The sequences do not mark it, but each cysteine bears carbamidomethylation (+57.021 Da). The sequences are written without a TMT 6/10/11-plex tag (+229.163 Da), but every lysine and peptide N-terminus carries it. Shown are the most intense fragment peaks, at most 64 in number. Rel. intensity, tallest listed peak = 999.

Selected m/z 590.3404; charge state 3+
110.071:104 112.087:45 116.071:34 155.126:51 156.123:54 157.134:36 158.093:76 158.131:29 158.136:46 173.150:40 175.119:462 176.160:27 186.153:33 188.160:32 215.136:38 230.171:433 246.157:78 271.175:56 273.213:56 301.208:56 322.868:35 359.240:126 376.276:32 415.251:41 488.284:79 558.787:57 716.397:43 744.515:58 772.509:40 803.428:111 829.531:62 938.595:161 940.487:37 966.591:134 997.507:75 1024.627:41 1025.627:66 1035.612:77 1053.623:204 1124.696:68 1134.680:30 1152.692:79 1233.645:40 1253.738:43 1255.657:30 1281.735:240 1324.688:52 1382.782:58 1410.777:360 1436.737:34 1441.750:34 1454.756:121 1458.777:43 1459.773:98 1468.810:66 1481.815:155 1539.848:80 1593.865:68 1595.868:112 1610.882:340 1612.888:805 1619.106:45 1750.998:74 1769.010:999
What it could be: {"ANKGHSVEEALR": "99%"}
Modifications: only the fixed ones | Molecular formula: C70[13C]8H131N21[15N]2O23 | Calculated mass: 1767.9997 Da | Mass error: -0.2 ppm | Bond coverage: 11 of 11 | From protein: Epiplakin (EPPK1, P58107) | Position in protein: 658-669 | Organism: Homo sapiens | Observed mass: 1767.999 Da
Assignments: {"110.071": "immonium H", "112.087": "immonium R-NH3", "158.093": "y1-NH3", "175.119": "y1", "230.171": "whole tag", "271.175": "y2-NH3", "273.213": "a1", "301.208": "b1", "359.240": "y3", "415.251": "b2", "488.284": "y4", "716.397": "y6", "744.515": "a3", "772.509": "b3", "803.428": "y7", "829.531": "b4", "938.595": "a5", "940.487": "y8", "966.591": "b5", "997.507": "y9", "1025.627": "a6", "1035.612": "b6-H2O", "1053.623": "b6", "1124.696": "a7", "1134.680": "b7-H2O", "1152.692": "b7", "1253.738": "a8", "1281.735": "b8", "1382.782": "a9", "1410.777": "b9", "1468.810": "y11", "1481.815": "b10", "1769.010": "precursor"}

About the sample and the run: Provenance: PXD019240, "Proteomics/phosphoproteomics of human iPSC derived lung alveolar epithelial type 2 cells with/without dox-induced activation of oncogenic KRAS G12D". Sample source (organism): Homo sapiens. Recorded for this sample: strain: iPSC line with NKX2-1 GFP and SFTPC tdTomato reporters; material: iPSC-derived alveolar epithelial type 2 cells; genotype: doxycycline-inducible KRAS G12D in AAVS1; extract: whole proteome; tmt mix: doxycycline vs vehicle. The enzyme used for digestion was trypsin. Source instrument: Q Exactive HF-X. Fragments with a clear isotope pattern were recalculated as singly charged ions.